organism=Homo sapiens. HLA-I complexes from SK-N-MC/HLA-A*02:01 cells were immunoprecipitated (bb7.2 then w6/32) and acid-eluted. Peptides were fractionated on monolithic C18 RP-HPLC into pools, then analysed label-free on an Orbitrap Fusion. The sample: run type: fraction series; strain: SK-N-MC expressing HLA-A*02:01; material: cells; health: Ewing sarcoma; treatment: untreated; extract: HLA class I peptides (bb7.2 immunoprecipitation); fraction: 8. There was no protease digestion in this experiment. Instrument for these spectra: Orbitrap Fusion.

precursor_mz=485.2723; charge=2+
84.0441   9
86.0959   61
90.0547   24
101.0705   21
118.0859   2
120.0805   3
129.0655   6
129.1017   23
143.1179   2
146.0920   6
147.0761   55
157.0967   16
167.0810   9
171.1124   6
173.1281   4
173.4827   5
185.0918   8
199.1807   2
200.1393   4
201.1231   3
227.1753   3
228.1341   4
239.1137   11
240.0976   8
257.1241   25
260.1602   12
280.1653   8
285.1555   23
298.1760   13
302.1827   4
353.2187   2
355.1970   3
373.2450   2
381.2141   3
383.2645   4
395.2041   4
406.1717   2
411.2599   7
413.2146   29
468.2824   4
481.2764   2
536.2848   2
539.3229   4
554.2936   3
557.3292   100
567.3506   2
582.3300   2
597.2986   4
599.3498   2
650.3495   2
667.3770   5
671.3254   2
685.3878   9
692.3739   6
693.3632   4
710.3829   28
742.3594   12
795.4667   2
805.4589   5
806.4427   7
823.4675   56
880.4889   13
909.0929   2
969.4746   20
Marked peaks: 557.3292 -> y6, 86.0959 -> immonium L/I, 823.4675 -> b8, 147.0761 -> y2, 413.2146 -> b4, 710.3829 -> b7, 257.1241 -> QQ internal, 90.0547 -> y1, 285.1555 -> b3, 129.1017 -> a2, 101.0705 -> immonium Q, 157.0967 -> b2, 880.4889 -> b9, 298.1760 -> PSL internal, 260.1602 -> y3, 167.0810 -> PS-H2O internal, 685.3878 -> y7, 84.0441 -> immonium Q-NH3, 280.1653 -> PSL-H2O internal, 185.0918 -> PS internal, 806.4427 -> b8-NH3, 411.2599 -> PSLL internal, 171.1124 -> LG internal, 129.0655 -> y2-H2O, 692.3739 -> b7-H2O, 805.4589 -> b8-H2O, 667.3770 -> y7-H2O, 597.2986 -> b6, 693.3632 -> b7-NH3, 539.3229 -> y6-H2O, 228.1341 -> VQ internal, 200.1393 -> VQ-CO internal, 468.2824 -> PSLLG internal, 173.1281 -> SL-CO internal, 395.2041 -> b4-H2O, 201.1231 -> SL internal, 227.1753 -> LL internal, 373.2450 -> y4, 795.4667 -> a8, 199.1807 -> LL-CO internal, 143.1179 -> LG-CO internal
Peptide call: GVQQPSLLGA (99%)
Formula: C42H72N12O14; Precursor mass error: +1.0 ppm; Share of listed intensity explained: 86%; Bond coverage: 7 of 9; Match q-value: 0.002; Observed mass: 968.530 Da; Order not fixed by the main ion series: G1-V2, P5-S6